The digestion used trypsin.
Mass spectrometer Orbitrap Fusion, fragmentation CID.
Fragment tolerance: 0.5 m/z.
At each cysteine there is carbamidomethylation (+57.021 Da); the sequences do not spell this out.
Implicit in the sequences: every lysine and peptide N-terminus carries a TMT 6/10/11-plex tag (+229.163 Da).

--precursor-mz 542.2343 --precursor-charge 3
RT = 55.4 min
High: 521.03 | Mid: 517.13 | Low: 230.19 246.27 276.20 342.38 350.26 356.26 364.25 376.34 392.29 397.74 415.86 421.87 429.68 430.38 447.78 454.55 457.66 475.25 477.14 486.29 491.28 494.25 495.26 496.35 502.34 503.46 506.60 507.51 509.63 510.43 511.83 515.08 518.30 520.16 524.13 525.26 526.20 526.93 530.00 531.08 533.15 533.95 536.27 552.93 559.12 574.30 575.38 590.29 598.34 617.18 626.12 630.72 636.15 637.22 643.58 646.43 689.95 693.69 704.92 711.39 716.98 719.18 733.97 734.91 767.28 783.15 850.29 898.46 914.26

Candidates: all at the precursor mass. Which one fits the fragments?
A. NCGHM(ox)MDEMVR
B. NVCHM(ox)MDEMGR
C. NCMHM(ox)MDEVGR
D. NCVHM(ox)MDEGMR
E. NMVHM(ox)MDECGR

E, sequence NMVHM(ox)MDECGR.

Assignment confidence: 0.90
Could also be: NMVHMM(ox)DECGR, probability 0.05
What each peak is, taking the likeliest candidate:
b_4++: 356.26
b_5++: 429.68
y_7++: 457.66
b_2: 475.25
b_6++: 495.26
y_8-H2O++: 517.13
y_4: 521.03
y_8++: 526.20
b_7++: 552.93
b_3: 574.30
b_3 isotope: 575.38
y_5: 636.15
y_5 isotope: 637.22
b_4: 711.39
y_6: 767.28
y_7: 914.26